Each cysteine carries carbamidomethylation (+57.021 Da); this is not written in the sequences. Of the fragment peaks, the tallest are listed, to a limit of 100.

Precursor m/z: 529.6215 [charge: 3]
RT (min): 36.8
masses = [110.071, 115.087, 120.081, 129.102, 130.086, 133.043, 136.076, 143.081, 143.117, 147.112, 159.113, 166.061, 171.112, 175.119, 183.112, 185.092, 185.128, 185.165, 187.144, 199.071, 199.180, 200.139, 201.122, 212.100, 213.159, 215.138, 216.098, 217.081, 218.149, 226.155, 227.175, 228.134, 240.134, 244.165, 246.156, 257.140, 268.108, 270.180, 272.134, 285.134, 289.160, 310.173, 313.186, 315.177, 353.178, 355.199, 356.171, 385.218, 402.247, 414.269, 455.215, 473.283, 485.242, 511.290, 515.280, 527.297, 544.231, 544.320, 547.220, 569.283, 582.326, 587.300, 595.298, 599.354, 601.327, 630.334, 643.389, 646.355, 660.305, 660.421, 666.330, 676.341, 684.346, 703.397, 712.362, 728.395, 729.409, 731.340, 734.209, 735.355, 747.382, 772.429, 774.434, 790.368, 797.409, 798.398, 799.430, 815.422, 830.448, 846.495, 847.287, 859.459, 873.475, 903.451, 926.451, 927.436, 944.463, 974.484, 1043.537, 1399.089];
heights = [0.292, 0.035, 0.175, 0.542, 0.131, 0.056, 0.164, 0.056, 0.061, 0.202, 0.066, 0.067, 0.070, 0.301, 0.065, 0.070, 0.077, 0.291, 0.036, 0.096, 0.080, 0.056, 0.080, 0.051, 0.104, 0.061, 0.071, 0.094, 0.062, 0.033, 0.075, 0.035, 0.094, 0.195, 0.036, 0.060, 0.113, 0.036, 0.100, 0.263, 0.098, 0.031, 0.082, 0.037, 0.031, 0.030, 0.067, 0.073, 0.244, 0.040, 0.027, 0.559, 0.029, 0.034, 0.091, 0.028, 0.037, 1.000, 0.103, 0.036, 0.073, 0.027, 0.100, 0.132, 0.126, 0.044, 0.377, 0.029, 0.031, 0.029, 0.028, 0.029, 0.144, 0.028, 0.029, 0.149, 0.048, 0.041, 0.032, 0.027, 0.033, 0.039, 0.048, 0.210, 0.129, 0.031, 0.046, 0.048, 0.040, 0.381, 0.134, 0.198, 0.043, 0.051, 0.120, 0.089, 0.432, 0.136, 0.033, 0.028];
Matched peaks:
175.119 y1 +R
289.160 y2 +N
402.247 y3 +L
473.283 y4 +A
544.320 y5 +A
643.389 y6 +V
772.429 y7 +E
859.459 y8 +S
587.300 y11(2+) +NAE
200.139 b2 +KA
414.269 b4 +LT
599.354 b6 +NA
728.395 b7 +E
815.422 b8 +S
944.463 b9 +E
1043.537 b10 +V
272.134 y2-NH3
385.218 y3-NH3
527.297 y5-NH3
183.112 b2-NH3
511.290 b5-NH3
582.326 b6-NH3
797.409 b8-H2O
798.398 b8-NH3
926.451 b9-H2O
927.436 b9-NH3
115.087 int(AA-CO)
143.081 int(AA)
143.117 int(VA-CO)
171.112 int(VA)
185.128 int(AL)
187.144 int(LT-CO)
199.071 int(ES-H2O)
215.138 int(LT)
216.098 int(TN)
217.081 int(ES)
228.134 int(LN)
Leading candidate: KALTNAESEVAALNR 99%
Calculated monoisotopic mass: 1585.8424 Da | Cleavages seen: 11 of 14 | Measured neutral mass: 1585.843 Da | Peptide ends: one end was not made by the enzyme

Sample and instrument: Derived from Apis mellifera. Protease: trypsin. Run on Q Exactive.